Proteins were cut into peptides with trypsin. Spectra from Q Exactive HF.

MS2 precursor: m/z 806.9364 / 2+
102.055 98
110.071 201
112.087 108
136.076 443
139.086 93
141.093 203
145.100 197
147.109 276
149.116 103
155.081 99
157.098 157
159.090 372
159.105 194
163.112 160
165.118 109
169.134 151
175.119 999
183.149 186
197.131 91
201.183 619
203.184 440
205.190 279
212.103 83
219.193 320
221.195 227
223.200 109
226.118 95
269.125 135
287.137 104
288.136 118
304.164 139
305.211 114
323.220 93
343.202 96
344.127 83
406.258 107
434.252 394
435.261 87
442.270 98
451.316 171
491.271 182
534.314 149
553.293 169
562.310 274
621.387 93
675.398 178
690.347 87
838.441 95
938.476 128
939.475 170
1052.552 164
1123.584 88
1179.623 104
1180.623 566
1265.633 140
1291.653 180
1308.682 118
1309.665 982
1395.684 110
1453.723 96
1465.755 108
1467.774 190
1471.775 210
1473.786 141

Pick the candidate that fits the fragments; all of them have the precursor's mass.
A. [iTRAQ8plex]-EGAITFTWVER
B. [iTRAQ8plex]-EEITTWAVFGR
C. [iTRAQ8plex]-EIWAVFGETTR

[iTRAQ8plex]-EGAITFTWVER, labeled A. Count of matched b and y ions: 9 for A, 3 for B and 3 for C.

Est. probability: 99%
Matched peaks:
175.12 → y1
434.25 → b1
159.09 → immonium W
562.31 → b3
491.27 → b2
675.40 → b4
553.29 → y9-17^2
534.31 → a3
304.16 → y2
938.48 → y7
305.21 → cleaved tag
112.09 → immonium R-17
406.26 → a1
287.14 → y2-17
1179.62 → y10
102.06 → immonium E
690.35 → y5